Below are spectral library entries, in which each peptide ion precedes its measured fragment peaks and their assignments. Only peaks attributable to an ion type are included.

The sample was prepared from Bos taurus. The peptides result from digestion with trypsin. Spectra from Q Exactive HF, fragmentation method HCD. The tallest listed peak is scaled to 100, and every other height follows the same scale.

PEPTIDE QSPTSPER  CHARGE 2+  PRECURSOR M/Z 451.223
{171.113, 10} <internal PT-CO>
{175.119, 24} <y1+>
{181.097, 4} <internal PT-H2O>
{185.091, 3} <internal SP>
{188.103, 21} <a2+>
{198.087, 25} <b2-H2O+>
{199.072, 6} <b2-NH3+>
{199.109, 12} <internal PT>
{216.100, 7} <b2+>
{227.101, 3} <internal PE>
{286.144, 2} <y5-H2O++>
{343.677, 24} <y6++>
{384.186, 6} <y3-NH3+>
{401.213, 29} <y3+>
{442.214, 21} <precursor-H2O++>
{488.244, 30} <y4+>
{571.278, 4} <y5-H2O+>
{589.293, 32} <y5+>
{668.336, 4} <y6-H2O+>
{669.318, 6} <y6-NH3+>
{686.345, 100} <y6+>
{773.381, 6} <y7+>
Confidence in the match: 99%

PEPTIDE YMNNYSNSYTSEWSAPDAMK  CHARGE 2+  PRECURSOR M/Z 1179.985
{136.076, 16} <Y immonium>
{267.116, 24} <a2+>
{284.124, 14} <internal APD>
{295.110, 12} <b2+>
{349.190, 15} <y3+>
{523.189, 13} <b4+>
{561.268, 100} <y5+>
{632.308, 31} <y6+>
{686.258, 13} <b5+>
{719.335, 31} <y7+>
{905.415, 25} <y8+>
{1121.485, 22} <y10+>
{1222.531, 22} <y11+>
{1385.599, 14} <y12+>
{1386.601, 17} <y12+ isotope>
{1472.643, 14} <y13+>
{1473.648, 16} <y13+ isotope>
Confidence in the match: 99%